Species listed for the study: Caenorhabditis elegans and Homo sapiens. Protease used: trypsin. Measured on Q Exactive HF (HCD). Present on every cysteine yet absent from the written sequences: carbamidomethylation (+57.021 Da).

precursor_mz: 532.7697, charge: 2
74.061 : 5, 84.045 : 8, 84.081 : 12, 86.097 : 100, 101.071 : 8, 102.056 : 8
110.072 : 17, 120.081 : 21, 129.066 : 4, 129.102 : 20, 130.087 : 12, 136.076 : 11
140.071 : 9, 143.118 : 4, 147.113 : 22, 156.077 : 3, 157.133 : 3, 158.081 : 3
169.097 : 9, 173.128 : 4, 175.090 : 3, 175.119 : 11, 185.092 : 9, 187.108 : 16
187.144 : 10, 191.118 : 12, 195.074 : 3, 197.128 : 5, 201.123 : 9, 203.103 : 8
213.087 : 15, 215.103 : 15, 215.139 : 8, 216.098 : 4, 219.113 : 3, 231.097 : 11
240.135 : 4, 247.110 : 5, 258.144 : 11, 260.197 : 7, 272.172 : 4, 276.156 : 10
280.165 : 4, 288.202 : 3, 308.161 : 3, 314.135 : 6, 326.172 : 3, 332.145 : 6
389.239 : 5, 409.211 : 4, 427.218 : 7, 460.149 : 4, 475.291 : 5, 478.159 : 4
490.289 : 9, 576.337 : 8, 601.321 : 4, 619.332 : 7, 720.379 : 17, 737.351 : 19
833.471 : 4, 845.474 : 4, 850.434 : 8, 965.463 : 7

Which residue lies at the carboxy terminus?
Residue: lysine (K).

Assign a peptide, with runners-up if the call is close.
{"VDICTSQ[Deamidated]IK": "highly likely"}

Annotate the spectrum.
74.061 = Imm-T; 84.081 = Imm-K-NH3; 86.097 = Imm-L/I; 129.102 = y_1-H2O+; 130.087 = y_1-NH3+; 147.113 = y_1+; 187.108 = a_2+; 215.103 = b_2+; 260.197 = y_2+; 389.239 = y_3+; 478.159 = int(CTSQ[Deamidated]); 737.351 = y_6+; 850.434 = y_7+; 965.463 = y_8+

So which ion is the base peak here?
Ion Imm-L/I is the peak at m/z 86.097: the immonium ion of leucine or isoleucine.

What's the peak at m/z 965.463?
The peak at m/z 965.463 belongs to y_8+, i.e. the last 8 residues (DICTSQIK), charge 1+.

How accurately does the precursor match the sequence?
From the calculated m/z, 532.7683, an error of +2.7 ppm follows.

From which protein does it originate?
DUF19 domain-containing protein (CELE_T19B10.2, Q22562, Caenorhabditis elegans), residues 274 to 282.